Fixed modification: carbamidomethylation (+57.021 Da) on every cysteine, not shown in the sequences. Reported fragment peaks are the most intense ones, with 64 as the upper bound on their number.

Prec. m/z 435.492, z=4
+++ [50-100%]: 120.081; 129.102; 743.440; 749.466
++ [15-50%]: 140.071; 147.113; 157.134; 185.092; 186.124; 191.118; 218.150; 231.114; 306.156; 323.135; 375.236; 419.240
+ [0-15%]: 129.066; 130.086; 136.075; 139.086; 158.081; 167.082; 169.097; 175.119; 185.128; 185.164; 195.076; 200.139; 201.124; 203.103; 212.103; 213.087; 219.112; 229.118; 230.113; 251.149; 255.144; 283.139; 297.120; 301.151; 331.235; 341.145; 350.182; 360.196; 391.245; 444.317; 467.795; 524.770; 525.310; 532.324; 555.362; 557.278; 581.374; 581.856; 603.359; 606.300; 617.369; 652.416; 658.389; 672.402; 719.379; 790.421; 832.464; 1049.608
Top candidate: ETQFALDGKPAHIIAK
Estimated confidence: high
Not ruled out: none
Modifications: none; Monoisotopic mass: 1737.9414 Da; Cleavages seen: 11 of 15; Order not fixed by the main ion series: E1-F4, G8-K9
Peak identities: imm F 120.081, y1-18 129.102, y1-17 130.086, y1 147.113, y2-18 200.139, y2-17 201.124, a2 203.103, b2-18 213.087, y2 218.150, DGK internal 301.151, PAH internal 306.156, y3 331.235, b3-18 341.145, y7^2+ 375.236, PAHI internal 419.240, y4 444.317, y9^2+ 467.795, y10^2+ 525.310, PAHII internal 532.324, y5 581.374, y11^2+ 581.856, PAHIIA internal 603.359, y12^2+ 617.369, y6 652.416, y7 749.466, y10 1049.608

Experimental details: The enzyme used for digestion was trypsin. MS instrument: Q Exactive | fragmentation: HCD.